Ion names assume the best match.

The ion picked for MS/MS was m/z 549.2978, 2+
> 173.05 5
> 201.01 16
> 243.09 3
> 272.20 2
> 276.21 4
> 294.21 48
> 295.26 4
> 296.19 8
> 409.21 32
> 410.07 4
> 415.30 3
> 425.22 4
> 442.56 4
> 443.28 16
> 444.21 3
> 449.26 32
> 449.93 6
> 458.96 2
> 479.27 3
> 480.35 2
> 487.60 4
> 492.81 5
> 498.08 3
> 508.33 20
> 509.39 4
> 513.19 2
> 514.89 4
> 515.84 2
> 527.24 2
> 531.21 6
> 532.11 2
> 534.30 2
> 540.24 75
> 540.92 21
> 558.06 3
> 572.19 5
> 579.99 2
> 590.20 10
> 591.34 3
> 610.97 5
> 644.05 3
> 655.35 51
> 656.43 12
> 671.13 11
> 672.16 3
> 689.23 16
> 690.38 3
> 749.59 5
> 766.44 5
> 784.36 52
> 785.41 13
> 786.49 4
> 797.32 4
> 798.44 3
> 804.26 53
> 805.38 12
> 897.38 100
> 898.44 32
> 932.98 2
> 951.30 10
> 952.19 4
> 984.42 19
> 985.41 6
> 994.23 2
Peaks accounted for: y2 294.21; y3 409.21; y4 508.33; y5 655.35; y6 784.36; y7 897.38; y7++ 449.26; y8 984.42; y8++ 492.81; b2 201.01; b4 443.28; b5 590.20; b6 689.23; b7 804.26; b8 951.30; y6-H2O 766.44; b3-H2O 296.19; b4-H2O 425.22; b5-H2O 572.19; b6-H2O 671.13; a2 173.05; precursor-H2O++ 540.24; y3 M+1 410.07; b4 M+1 444.21; y4 M+1 509.39; b5 M+1 591.34; y5 M+1 656.43; b6-H2O M+1 672.16; b6 M+1 690.38; y6 M+1 785.41; b7 M+1 805.38; y7 M+1 898.44; b8 M+1 952.19; y8 M+1 985.41
Best hit: LSLEFVDFK
Estimated confidence: near certain, 99%
Chemical formula: C53H80N10O15; Precursor error: +0.5 ppm; Share of listed intensity explained: 85%; Bond coverage: 8 of 8; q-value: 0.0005; Measured neutral mass: 1096.581 Da

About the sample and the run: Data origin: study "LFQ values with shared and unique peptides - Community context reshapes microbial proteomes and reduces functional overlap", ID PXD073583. Synthetic consortia of gut-derived bacteria were grown as single cultures, pairwise cultures and four-member communities in YCFA medium with wheat straw fiber or fructose as the carbon source. Proteomes of cell pellets and supernatants were profiled to test how community partners, versus carbon source, shape each species' protein abundance and functional overlap. Proteolysis: trypsin. Fragmentation: CID. Fragment m/z values are accurate only to about 0.5.